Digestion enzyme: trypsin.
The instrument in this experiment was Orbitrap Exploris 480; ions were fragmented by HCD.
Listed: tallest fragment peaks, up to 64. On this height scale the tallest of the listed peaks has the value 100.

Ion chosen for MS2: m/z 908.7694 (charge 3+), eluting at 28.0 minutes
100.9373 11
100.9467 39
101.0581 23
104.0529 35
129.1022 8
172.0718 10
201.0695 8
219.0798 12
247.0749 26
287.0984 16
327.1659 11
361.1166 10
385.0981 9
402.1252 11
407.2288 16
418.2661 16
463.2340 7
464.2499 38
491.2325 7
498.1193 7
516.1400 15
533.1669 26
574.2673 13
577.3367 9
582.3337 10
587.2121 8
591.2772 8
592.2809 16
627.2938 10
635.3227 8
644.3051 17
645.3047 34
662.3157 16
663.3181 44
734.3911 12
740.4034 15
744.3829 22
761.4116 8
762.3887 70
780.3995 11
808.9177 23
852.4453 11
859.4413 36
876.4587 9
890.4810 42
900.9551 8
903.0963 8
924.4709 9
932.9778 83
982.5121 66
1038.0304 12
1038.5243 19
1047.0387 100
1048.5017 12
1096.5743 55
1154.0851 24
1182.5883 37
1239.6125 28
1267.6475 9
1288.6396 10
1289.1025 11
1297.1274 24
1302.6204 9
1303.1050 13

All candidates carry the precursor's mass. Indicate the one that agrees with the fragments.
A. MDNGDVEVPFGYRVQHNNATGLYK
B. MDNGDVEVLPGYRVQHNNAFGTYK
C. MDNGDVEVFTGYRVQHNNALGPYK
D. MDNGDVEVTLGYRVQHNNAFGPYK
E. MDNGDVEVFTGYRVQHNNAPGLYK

MDNGDVEVFTGYRVQHNNALGPYK (C).

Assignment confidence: confident
Explained peaks:
1047.0387,y18++
932.9778,y16++
982.5121,y17++
1096.5743,y19++
464.2499,y4
1182.5883,y21++
859.4413,y15++
104.0529,Imm-M
1239.6125,y22++
533.1669,b5
247.0749,b2
1297.1274,y23++
1154.0851,y20++
808.9177,y14++
1038.5243,y18-NH3++
287.0984,internal DNG
407.2288,y3
516.1400,b5-NH3
219.0798,a2
1038.0304,y18-H2O++
780.3995,y13++
402.1252,internal DNGD
361.1166,b3
172.0718,internal NG
577.3367,y5
924.4709,y16-NH3++
876.4587,y8
129.1022,y1-H2O
903.0963,prec-NH3+++